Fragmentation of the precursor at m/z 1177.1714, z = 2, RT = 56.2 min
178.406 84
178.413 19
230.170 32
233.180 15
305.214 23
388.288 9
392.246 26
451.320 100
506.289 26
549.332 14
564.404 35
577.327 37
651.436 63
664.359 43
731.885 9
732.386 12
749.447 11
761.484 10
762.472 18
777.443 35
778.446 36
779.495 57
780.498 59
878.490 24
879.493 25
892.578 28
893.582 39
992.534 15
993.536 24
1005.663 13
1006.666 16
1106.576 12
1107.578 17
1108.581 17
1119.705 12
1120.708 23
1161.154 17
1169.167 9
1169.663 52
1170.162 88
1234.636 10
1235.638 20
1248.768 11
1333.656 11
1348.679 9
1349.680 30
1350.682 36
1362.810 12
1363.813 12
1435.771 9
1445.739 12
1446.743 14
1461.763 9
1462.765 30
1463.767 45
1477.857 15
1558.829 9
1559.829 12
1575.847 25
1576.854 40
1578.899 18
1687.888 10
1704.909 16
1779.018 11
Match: (tmtpro)-SNASLTNNQNLIQSLK(tmtpro)
P(correct): 99%
Formula: C88[13C]14H175N25[15N]4O33
Monoisotopic mass: 2352.3258 Da
Precursor mass error: +1.0 ppm
Explained intensity: 43%
Bonds covered: 15 of 15
From protein: Nucleoprotein TPR (TPR, P12270)
Order taken from the database: none
Peak annotations:
intact tag	305.214
b1	392.246
y1	451.320
b2	506.289
a3	549.332
y2	564.404
b3	577.327
y3	651.436
b4	664.359
a5	749.447
y4-H2O	761.484
y4-NH3	762.472
b5	777.443
b5 isotope	778.446
y4	779.495
b6	878.490
b6 isotope	879.493
y5	892.578
b7	992.534
y6	1005.663
y6 isotope	1006.666
b8	1106.576
y7	1119.705
b9	1234.636
b10	1348.679
b11	1461.763

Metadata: organism=Homo sapiens. Conditions of this sample: strain: HCT116; material: cell lysate; extract: soluble fraction after 48-58 °C heat gradient; multiplexed treatments: water control, O-acetyl-ADP-ribose, ADP-ribose, nicotinamide, NAD, AMP (1 mM each). Proteins were cut into peptides with trypsin. Note that the data were acquired on Orbitrap Fusion Lumos with HCD fragmentation.